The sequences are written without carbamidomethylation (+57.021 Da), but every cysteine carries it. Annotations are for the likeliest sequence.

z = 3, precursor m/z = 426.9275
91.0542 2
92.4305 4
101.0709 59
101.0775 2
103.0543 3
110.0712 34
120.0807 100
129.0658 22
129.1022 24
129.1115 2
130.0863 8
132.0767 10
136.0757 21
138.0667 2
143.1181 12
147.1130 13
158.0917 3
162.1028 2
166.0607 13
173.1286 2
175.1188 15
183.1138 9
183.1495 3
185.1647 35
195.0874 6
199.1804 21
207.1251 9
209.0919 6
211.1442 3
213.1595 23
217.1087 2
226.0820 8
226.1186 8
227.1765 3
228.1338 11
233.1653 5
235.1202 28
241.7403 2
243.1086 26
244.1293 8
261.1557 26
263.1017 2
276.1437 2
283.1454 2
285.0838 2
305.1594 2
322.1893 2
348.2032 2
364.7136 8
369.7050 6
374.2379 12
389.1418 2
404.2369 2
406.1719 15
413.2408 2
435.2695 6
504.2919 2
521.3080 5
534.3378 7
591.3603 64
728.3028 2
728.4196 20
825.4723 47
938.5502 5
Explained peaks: 175.1188 y1 +R; 322.1893 y2 +F; 435.2695 y3 +L; 534.3378 y4 +V; 591.3603 y5 +G; 728.4196 y6 +H; 364.7136 y6++; 825.4723 y7 +P; 413.2408 y7++; 938.5502 y8 +L; 129.0658 b2 +GA; 228.1338 b3 +V; 158.0917 y1-NH3; 305.1594 y2-NH3; 101.0709 a2; 183.1495 int. LP-CO; 185.1647 int. VI-CO; 195.0874 int. HG; 199.1804 int. IL-CO; 207.1251 int. PH-CO; 211.1442 int. LP; 213.1595 int. VI; 227.1765 int. IL; 233.1653 int. LF-CO; 235.1202 int. PH; 261.1557 int. LF; 348.2032 int. LPH; 504.2919 int. PHGVL; 110.0712 immonium H; 120.0807 immonium F; 129.1115 immonium R
Assignment: GAVILPHGVLFR [near certain, 99%]
Mods: none
Monoisotopic mass: 1277.7608 Da
Explained intensity: 71%
Measured neutral mass: 1277.761 Da
Order not shown by the fragments: G1-A2

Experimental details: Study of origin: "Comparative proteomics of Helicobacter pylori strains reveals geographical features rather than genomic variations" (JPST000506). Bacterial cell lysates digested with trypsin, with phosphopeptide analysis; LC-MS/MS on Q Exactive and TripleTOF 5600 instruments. Sample conditions: organism: Helicobacter pylori. Enzyme used for proteolysis: trypsin.